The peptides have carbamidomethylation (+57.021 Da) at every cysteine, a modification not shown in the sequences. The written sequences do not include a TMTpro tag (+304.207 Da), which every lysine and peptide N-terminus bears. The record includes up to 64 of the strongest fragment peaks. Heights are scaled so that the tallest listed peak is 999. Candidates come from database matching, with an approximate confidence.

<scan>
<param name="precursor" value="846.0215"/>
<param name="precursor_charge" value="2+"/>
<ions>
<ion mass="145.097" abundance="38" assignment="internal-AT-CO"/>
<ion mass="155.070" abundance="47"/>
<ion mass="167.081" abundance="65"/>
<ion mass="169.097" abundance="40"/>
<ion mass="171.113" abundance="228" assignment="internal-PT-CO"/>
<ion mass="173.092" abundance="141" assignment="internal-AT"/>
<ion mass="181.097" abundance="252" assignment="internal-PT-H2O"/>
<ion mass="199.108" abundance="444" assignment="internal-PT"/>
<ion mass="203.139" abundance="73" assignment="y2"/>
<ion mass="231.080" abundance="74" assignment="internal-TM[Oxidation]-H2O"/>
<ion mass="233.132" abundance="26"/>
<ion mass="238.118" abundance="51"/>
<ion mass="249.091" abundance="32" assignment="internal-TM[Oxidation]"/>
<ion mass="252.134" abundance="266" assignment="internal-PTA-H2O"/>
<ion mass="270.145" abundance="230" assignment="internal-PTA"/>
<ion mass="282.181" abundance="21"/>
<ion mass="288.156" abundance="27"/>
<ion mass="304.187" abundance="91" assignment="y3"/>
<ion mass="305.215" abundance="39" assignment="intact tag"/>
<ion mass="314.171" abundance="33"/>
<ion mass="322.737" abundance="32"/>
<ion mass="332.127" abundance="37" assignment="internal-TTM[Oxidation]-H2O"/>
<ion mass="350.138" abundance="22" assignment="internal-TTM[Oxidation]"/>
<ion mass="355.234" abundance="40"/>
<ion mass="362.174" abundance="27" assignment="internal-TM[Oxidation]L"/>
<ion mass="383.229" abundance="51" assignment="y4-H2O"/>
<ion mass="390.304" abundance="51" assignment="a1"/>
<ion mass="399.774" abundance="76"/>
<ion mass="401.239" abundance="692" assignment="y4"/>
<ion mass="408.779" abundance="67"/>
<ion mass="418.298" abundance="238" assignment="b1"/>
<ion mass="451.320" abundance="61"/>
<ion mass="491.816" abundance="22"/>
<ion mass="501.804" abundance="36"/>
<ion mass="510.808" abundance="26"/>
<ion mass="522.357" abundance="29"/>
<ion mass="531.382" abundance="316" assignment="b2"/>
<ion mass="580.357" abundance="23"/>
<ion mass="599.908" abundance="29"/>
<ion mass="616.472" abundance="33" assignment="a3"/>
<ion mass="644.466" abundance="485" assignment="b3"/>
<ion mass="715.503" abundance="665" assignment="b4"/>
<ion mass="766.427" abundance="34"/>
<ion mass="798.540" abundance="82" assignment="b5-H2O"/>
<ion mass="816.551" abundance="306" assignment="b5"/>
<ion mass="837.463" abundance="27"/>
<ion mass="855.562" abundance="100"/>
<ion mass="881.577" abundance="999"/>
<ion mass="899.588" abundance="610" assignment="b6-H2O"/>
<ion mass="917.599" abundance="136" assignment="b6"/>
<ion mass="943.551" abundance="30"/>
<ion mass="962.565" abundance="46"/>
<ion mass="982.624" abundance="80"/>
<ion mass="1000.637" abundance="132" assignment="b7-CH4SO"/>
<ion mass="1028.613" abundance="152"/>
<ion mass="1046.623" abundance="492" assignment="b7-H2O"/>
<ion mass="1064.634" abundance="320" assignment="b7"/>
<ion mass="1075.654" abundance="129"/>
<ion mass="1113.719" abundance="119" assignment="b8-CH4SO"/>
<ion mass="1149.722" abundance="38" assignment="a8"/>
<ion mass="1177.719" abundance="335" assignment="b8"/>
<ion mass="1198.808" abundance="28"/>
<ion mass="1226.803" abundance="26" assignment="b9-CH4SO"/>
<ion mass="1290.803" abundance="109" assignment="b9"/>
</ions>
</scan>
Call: IIIATTM[Oxidation]LIPTAL (0.99)
Modifications: oxidation on M7 | Error: +0.5 ppm | Backbone bonds with an ion: 11 of 12 | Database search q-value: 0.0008 | Measured neutral mass: 1690.028 Da | Peptide ends: one end was not made by the enzyme | Order taken from the database: A12-L13

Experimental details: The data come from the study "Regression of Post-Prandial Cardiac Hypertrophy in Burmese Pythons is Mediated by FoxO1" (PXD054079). Sample organism: Python bivittatus. Conditions of this sample: material: heart ventricle tissue; mixed: pooled feeding timepoints (TMT multiplex). Proteolysis: trypsin. Instrument used: Q Exactive HF-X. Fragment m/z values are singly charged equivalents where a charge could be assigned, and as recorded otherwise.